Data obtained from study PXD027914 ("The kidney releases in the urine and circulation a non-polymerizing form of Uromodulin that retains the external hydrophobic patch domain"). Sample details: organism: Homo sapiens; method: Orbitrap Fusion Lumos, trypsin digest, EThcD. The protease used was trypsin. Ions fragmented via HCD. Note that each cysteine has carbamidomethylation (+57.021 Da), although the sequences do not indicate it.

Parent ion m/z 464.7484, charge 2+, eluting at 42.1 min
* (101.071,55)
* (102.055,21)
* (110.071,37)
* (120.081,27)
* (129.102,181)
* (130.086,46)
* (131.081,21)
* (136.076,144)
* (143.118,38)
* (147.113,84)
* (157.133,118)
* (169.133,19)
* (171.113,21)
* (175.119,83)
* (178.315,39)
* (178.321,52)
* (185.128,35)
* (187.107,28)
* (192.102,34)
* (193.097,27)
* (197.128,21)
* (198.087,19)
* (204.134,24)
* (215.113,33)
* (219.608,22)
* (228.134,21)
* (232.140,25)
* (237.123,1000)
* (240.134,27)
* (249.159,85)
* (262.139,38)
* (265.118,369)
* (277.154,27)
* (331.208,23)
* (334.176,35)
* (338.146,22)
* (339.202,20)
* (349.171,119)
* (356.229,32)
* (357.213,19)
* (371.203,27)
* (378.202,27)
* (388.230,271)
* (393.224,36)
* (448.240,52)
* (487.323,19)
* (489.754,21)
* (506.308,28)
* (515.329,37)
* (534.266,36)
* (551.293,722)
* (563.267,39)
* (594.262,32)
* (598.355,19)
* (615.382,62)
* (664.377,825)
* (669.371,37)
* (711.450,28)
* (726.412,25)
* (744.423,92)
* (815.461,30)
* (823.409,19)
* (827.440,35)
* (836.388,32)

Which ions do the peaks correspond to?
175.119 y1, 232.140 y2, 331.208 y3, 388.230 y4, 551.293 y5, 664.377 y6, 827.440 y7, 265.118 b2, 378.202 b3, 215.113 y2-17, 371.203 y4-17, 534.266 y5-17, 237.123 a2, 249.159 internal YI-28, 277.154 internal YI, 334.176 internal IYG, 136.076 Imm-Y

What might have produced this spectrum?
TYIYGVGR (confidence 99%)